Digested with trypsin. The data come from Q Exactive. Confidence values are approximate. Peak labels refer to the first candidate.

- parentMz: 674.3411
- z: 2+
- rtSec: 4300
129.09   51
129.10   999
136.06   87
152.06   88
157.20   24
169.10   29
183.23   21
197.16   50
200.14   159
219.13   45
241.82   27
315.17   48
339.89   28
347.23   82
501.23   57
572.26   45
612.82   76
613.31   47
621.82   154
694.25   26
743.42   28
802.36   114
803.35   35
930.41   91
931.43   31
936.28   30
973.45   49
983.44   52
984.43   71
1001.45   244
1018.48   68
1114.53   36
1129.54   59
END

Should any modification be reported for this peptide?
The answer is no.

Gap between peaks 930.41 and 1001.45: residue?
That is a gap of 71.04, so it matches alanine (A) (residue mass 71.04).

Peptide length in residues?
It contains 13 residues.

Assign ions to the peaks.
219.13 y2+ +LS
347.23 y3+ +K
315.17 b3+ +KGE
501.23 b5+ +GE
572.26 b6+ +A
802.36 b8+ +TE
930.41 b9+ +Q
1001.45 b10+ +A
1129.54 b11+ +K
621.82 b12++ +L
169.10 b2-NH3+
983.44 b10-H2O+
984.43 b10-NH3+
612.82 b12-H2O++
613.31 b12-NH3++
973.45 a10+

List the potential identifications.
KGEGEATEQAKLS
Conf.: high
Runners-up: nothing close

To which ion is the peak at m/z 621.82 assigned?
The signal at m/z 621.82 is annotated b12++: the first 12 residues (KGEGEATEQAKL), charge 2+.